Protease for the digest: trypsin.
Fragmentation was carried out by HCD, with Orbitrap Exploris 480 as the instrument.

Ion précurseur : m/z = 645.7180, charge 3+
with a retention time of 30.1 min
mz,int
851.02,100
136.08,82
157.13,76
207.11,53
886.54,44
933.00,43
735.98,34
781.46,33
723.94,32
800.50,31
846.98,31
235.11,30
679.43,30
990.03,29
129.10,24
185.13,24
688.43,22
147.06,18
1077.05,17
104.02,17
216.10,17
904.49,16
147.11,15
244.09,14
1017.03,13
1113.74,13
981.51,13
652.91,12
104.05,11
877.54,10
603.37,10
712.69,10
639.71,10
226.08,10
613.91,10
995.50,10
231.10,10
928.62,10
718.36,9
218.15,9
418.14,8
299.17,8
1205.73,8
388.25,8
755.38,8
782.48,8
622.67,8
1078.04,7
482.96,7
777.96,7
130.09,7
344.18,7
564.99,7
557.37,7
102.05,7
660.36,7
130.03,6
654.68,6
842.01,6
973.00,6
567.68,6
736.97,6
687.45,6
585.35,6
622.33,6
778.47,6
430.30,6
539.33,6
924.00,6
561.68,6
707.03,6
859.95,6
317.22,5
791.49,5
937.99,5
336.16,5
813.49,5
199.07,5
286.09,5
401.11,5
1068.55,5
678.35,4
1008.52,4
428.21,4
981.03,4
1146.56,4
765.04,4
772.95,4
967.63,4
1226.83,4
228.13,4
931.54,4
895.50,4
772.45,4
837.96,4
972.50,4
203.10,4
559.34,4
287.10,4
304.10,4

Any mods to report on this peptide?
No reportable modification.

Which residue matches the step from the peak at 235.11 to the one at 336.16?
A gap of 101.05 fits threonine (T), residue mass 101.05.

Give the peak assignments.
* 147.11 = y1
* 317.22 = y3
* 430.30 = y4
* 687.45 = y6
* 928.62 = y8
* 1113.74 = y10
* 557.37 = y10++
* 1226.83 = y11
* 613.91 = y11++
* 679.43 = y12++
* 735.98 = y13++
* 800.50 = y14++
* 851.02 = y15++
* 567.68 = y15+++
* 886.54 = y16++
* 235.11 = b2
* 336.16 = b3
* 129.10 = y1-H2O
* 130.09 = y1-NH3
* 791.49 = y14-H2O++
* 842.01 = y15-H2O++
* 877.54 = y16-H2O++
* 207.11 = a2
* 639.71 = precursor-H2O+++
* 203.10 = TE-CO internal
* 231.10 = TE internal
* 344.18 = TEI internal
* 102.05 = immonium E
* 104.05 = immonium M
* 136.08 = immonium Y

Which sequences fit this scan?
YATEIMLGKKLKELGLK (confidence 0.99)